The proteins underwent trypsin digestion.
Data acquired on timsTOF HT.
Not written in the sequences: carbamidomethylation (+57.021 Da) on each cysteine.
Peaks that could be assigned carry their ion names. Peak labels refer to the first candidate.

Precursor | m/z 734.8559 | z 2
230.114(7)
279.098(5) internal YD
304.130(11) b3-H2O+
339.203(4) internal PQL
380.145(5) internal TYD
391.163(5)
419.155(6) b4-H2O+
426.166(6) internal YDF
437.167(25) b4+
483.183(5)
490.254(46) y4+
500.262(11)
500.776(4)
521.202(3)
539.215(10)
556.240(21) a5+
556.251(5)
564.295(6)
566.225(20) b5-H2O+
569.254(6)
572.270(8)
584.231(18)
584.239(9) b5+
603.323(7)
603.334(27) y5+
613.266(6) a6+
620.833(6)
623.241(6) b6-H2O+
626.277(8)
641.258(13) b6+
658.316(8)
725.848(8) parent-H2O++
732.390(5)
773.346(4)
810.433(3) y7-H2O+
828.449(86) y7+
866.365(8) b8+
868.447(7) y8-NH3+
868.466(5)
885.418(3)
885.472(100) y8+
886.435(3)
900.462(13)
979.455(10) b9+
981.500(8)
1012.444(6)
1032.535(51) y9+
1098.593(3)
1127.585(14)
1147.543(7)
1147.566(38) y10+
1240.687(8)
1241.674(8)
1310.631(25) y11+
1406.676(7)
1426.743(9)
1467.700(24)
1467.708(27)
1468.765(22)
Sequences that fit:
1) GTYDFGPQLN(+0.98)DLK - 90%
Elemental formula: C66H97N15O23
Precursor error: +6.2 ppm
Bond coverage: 7 of 12
Order not fixed by the main ion series: G1-T2, P7-Q8, N10-K13